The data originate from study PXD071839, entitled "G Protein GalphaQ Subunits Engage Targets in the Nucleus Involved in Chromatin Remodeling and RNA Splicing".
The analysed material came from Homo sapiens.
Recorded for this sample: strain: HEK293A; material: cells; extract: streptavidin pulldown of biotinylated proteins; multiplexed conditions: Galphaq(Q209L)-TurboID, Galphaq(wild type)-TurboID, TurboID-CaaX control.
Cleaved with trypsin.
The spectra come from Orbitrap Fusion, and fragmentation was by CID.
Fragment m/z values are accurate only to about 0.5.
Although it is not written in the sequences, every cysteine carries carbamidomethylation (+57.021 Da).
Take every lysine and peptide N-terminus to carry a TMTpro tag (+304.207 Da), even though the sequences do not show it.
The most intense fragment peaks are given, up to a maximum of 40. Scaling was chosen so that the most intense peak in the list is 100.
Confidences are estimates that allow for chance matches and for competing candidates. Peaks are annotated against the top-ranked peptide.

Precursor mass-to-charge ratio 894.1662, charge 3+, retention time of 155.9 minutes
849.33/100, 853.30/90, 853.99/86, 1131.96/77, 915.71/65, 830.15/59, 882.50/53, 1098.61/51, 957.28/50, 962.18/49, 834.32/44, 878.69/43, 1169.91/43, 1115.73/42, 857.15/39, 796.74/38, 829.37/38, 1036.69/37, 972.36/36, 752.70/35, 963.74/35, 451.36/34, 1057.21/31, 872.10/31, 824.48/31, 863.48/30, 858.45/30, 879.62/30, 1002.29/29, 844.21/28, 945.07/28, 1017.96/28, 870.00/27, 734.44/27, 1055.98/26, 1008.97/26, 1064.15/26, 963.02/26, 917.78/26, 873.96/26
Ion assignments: 451.36 = y1 | 1131.96 = y16 2+ | 752.70 = b10 2+ | 834.32 = b11 2+ | 915.71 = b12 2+ | 972.36 = b13 2+ | 1036.69 = b14 2+ | 1115.73 = b16 2+ | 1055.98 = b15-H2O 2+
What it could be: {"LSTETLFFIFYYLEGTK": "tentative"}
Observed mass: 2679.477 Da